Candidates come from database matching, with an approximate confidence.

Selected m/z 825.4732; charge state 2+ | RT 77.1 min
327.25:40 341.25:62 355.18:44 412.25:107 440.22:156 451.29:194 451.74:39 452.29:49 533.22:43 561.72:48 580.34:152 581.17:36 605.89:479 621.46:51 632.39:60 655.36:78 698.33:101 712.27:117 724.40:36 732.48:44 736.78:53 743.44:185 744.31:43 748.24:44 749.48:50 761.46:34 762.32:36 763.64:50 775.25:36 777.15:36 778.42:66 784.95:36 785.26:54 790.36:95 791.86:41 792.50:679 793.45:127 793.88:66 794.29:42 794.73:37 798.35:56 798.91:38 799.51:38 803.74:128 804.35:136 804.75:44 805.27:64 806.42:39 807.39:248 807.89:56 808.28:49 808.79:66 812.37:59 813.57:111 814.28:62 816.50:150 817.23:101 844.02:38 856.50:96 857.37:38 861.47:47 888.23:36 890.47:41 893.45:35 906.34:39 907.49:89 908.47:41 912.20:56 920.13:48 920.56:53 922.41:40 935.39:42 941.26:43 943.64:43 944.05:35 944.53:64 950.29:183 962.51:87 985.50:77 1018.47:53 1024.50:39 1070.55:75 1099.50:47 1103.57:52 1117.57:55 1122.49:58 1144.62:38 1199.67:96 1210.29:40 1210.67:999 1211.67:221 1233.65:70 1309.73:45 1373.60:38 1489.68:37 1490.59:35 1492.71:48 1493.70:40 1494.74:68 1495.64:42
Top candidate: ILNVPQELYEK(tmtpro)
Confidence: 99%
Runners-up: none close
Chemical formula: C70[13C]7H125N15[15N]2O22; Bond coverage: 8 of 10; Protein: Acetyl-CoA carboxylase 1 (ACACA, Q13085); Protein positions: 278-288; Taxon: Homo sapiens
Peak labels: [(451.29, "y(1)"), (580.34, "y(2)"), (743.44, "y(3)"), (856.50, "y(4)"), (985.50, "y(5)"), (1210.67, "y(7)"), (605.89, "y(7)^2+"), (1309.73, "y(8)"), (655.36, "y(8)^2+"), (712.27, "y(9)^2+"), (341.25, "b(3)"), (440.22, "b(4)"), (907.49, "b(8)"), (1070.55, "b(9)"), (1199.67, "b(10)"), (890.47, "b(8)-NH3"), (412.25, "a(4)"), (816.50, "p-H2O^2+"), (817.23, "p-NH3^2+"), (581.17, "y(2) isotope"), (744.31, "y(3) isotope"), (857.37, "y(4) isotope"), (908.47, "b(8) isotope"), (1211.67, "y(7) isotope")]

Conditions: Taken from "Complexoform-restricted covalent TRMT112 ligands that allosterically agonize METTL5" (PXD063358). Sample: Homo sapiens. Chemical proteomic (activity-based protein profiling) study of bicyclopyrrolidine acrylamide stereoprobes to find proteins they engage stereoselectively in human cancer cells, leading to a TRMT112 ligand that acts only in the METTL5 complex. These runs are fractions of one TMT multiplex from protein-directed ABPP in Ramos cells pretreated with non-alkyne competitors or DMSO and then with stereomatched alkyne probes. Sample details: strain: Ramos; material: cells; extract: streptavidin enrichment of probe-labelled proteins (protein-directed ABPP); method: TMT multiplex, MS3, Orbitrap; multiplexed conditions: DMSO or competitors FWG-1A, FWG-1B, FWG-2A, FWG-2B (50 µM, 3 h) followed by alkyne probes FWG-3A, FWG-3B, FWG-4A, FWG-4B (10 µM, 1 h); fraction: 06. Proteins were subjected to digestion with trypsin. Precursors were fragmented using CID. Expect fragment mass errors of up to 0.5 m/z.